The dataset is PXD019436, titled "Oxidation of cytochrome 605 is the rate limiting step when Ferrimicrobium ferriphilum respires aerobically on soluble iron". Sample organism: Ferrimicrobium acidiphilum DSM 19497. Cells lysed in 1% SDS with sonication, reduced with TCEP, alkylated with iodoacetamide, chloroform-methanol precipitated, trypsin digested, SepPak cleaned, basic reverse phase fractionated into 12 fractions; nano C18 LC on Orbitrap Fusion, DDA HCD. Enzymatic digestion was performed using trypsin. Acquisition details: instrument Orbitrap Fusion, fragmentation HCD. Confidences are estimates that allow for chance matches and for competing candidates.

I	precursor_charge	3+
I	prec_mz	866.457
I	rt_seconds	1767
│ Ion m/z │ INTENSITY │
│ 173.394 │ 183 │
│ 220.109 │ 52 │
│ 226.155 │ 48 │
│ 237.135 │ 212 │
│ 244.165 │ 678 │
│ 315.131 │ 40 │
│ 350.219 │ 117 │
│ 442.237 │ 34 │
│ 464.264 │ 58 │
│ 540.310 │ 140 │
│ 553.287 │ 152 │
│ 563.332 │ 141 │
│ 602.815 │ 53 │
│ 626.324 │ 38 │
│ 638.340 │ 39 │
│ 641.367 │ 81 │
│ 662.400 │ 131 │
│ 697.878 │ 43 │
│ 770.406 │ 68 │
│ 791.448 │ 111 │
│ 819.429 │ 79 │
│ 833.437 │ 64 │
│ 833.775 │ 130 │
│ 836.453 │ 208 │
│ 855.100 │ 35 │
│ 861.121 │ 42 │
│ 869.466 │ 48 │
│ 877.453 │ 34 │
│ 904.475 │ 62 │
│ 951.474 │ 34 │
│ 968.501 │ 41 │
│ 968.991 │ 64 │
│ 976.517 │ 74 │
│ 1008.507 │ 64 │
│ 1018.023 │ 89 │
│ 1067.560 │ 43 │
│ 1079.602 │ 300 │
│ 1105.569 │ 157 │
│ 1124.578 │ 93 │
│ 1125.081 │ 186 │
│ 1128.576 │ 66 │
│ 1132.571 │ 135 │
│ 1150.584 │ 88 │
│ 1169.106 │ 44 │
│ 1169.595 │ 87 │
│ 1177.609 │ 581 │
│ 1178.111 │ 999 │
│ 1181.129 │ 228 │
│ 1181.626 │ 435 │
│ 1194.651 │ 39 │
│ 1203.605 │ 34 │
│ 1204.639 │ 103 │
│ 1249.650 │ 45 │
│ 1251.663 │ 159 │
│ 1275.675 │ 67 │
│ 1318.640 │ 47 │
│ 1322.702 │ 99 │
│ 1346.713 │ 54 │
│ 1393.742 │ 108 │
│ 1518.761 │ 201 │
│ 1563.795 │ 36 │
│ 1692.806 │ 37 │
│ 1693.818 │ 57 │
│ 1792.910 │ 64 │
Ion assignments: {"y2": 244.165, "y6": 641.367, "y7": 770.406, "y8": 869.466, "y10": 1079.602, "y10 2+": 540.310, "y11": 1194.651, "y12": 1251.663, "y13": 1322.702, "y14": 1393.742, "y19 2+": 968.501, "y20 2+": 1018.023, "y21 2+": 1067.560, "y22 2+": 1124.578, "y23 2+": 1181.129, "y24 2+": 1249.650, "y24 3+": 833.437, "b2": 237.135, "b3": 350.219, "b4": 464.264, "b5": 563.332, "b6": 662.400, "b7": 791.448, "b9": 976.517, "b10": 1105.569, "b10 2+": 553.287, "b11": 1204.639, "b11 2+": 602.815, "b12": 1275.675, "b12 2+": 638.340, "b13": 1346.713, "b15": 1518.761, "b23 2+": 1177.609, "y2-H2O": 226.155, "b23-NH3 2+": 1169.106, "internal EGQ": 315.131, "y24 3+ isotope": 833.775, "y22 2+ isotope": 1125.081, "b23 2+ isotope": 1178.111, "y23 2+ isotope": 1181.626}
Top hit: VHLNVVEGQEVAAGDPLVEGPKDPK
Estimated confidence: confident, 99%
Alternatives: -
Modifications: none; Formula: C114H185N31O38; Theoretical neutral mass: 2596.3497 Da; Matched intensity: 80%; Backbone bonds with an ion: 18 of 24; Species: Ferrimicrobium acidiphilum; Observed mass: 2596.349 Da; Stretches of unproven order: G8-Q9, P16-L17, G20-D23, P24-K25